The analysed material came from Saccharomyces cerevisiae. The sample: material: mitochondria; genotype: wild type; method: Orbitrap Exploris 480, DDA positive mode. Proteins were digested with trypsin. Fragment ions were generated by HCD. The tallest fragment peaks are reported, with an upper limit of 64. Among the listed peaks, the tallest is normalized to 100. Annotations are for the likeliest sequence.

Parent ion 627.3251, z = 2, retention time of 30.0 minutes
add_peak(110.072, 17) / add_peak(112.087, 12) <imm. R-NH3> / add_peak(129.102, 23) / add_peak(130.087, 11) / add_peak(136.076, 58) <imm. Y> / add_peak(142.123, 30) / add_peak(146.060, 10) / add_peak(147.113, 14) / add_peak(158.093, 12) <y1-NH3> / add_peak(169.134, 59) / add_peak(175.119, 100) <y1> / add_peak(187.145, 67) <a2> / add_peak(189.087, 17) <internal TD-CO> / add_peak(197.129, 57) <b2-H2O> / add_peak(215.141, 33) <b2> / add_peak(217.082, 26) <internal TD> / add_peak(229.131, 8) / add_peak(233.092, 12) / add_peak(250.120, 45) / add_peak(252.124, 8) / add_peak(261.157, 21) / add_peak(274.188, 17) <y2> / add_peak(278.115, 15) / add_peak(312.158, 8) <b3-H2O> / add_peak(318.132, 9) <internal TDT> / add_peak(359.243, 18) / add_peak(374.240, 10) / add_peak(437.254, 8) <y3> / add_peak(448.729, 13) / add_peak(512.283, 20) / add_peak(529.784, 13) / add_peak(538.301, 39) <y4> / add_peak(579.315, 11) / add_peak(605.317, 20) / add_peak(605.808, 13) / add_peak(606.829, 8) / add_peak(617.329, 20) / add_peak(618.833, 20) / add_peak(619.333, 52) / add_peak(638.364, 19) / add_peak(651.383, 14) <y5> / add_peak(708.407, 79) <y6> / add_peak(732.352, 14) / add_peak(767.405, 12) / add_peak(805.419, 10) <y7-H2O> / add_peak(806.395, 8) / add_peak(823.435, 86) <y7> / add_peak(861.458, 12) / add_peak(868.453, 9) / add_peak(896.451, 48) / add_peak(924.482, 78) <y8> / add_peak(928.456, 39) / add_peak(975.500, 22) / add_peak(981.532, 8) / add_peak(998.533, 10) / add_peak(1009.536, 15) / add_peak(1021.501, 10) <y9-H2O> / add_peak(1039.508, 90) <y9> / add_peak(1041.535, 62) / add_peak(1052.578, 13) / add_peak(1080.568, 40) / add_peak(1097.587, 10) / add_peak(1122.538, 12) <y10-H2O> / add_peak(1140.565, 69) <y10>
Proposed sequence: ITDTN[Deamidated]GITYVR
Conf.: 99%
Monoisotopic mass: 1252.6299 Da | Source protein: Presequence protease, mitochondrial (CYM1, P32898) | Species: Saccharomyces cerevisiae | Neutral mass: 1252.636 Da | Residues whose order the peaks leave open: none